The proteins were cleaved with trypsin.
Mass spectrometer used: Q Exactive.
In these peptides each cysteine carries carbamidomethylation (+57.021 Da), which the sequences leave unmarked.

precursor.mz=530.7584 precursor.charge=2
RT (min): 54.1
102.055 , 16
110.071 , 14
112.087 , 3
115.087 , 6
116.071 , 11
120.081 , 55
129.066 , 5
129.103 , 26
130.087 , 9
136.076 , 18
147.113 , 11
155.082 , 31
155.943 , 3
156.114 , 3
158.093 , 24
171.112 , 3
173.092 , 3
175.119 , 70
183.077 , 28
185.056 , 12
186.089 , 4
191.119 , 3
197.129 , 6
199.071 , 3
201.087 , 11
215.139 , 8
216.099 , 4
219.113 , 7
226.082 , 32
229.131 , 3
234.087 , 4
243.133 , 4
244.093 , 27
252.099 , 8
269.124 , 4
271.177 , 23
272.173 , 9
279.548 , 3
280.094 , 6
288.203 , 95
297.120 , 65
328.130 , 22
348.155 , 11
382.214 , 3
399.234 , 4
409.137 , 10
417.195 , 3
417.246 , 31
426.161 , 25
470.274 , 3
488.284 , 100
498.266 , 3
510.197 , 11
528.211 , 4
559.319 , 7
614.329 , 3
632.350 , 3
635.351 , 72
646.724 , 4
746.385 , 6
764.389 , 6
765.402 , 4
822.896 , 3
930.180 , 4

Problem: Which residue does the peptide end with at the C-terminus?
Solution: That is arginine (R).

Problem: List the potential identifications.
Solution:
* [-17.0265]-QANEFAELR 99%

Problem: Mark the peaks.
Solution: 102.055: Imm-E, 112.087: Imm-R-NH3, 120.081: Imm-F, 155.082: a2, 158.093: y1-NH3, 173.092: internal AE-CO, 175.119: y1, 183.077: b2, 186.089: internal AN, 191.119: internal FA-CO, 201.087: internal AE, 215.139: internal EL-CO, 216.099: internal NE-CO, 219.113: internal FA, 226.082: internal NE-H2O, 243.133: internal EL, 244.093: internal NE, 269.124: a3, 271.177: y2-NH3, 280.094: b3-NH3, 288.203: y2, 297.120: b3, 348.155: internal EFA, 399.234: y3-H2O, 409.137: b4-NH3, 417.246: y3, 426.161: b4, 470.274: y4-H2O, 488.284: y4, 635.351: y5, 746.385: y6-H2O, 764.389: y6

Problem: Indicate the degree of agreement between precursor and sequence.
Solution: By calculation the m/z is 530.7565, which means an error of +3.5 ppm.